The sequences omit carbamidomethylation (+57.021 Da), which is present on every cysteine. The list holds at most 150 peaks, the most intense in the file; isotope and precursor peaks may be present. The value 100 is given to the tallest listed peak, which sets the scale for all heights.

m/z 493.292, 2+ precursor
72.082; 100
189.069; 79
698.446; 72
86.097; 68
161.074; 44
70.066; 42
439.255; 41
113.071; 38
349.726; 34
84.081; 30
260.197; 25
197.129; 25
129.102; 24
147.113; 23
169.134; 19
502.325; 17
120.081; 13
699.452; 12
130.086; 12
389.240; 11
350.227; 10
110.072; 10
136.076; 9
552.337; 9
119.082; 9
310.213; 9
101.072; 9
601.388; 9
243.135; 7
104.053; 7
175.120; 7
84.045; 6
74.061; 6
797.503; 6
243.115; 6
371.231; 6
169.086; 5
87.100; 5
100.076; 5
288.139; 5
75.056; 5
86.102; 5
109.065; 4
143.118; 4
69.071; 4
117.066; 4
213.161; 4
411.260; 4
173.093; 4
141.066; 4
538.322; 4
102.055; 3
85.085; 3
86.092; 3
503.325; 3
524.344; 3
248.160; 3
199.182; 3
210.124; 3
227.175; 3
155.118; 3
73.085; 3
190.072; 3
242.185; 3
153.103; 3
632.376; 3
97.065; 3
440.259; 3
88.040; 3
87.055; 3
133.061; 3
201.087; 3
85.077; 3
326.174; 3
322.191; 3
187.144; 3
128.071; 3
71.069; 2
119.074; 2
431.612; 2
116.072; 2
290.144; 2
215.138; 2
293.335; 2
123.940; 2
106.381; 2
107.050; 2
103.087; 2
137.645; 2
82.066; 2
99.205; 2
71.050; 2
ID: GMVPVIEIK
Conf.: 0.99
Modified residues: none
Chemical formula: C45H80N10O12S
Theoretical neutral mass: 984.5678 Da
Explained intensity: 76%
Cleavages seen: 7 of 8
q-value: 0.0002
Source protein: Bacterial group 2 Ig-like protein (ANACAC_00212, B0M9B0)
Position in protein: 314-322
Protein's organism: Anaerostipes caccae
Observed mass: 984.569 Da
Order not shown by the fragments: G1-M2
Peak annotations: 72.082 = imm V, 189.069 = b2, 698.446 = y6, 86.097 = imm L/I, 161.074 = a2, 70.066 = imm P, 439.255 = internal PVIE, 349.726 = y6^2+, 84.081 = imm K-NH3, 260.197 = y2, 197.129 = internal VP, 129.102 = y1-H2O, 147.113 = y1, 169.134 = internal VP-CO, 502.325 = y4, 699.452 = y6 isotope, 130.086 = y1-NH3, 389.240 = y3, 350.227 = y6^2+ isotope, 552.337 = internal PVIEI, 310.213 = internal PVI, 601.388 = y5, 243.135 = internal IE, 104.053 = imm M, 84.045 = imm E-H2O, 371.231 = y3-H2O, 87.100 = imm L/I isotope, 288.139 = b3, 213.161 = internal VI, 102.055 = imm E, 85.085 = imm K-NH3 isotope, 503.325 = y4 isotope, 73.085 = imm V isotope, 190.072 = b2 isotope, 242.185 = y2-H2O, 440.259 = internal PVIE isotope, 71.069 = imm P isotope, 215.138 = internal IE-CO

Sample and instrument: The study covers Anaerostipes caccae and Pseudoramibacter alactolyticus. Proteolysis: trypsin. For these measurements the instrument was Q Exactive and fragmentation was done by HCD.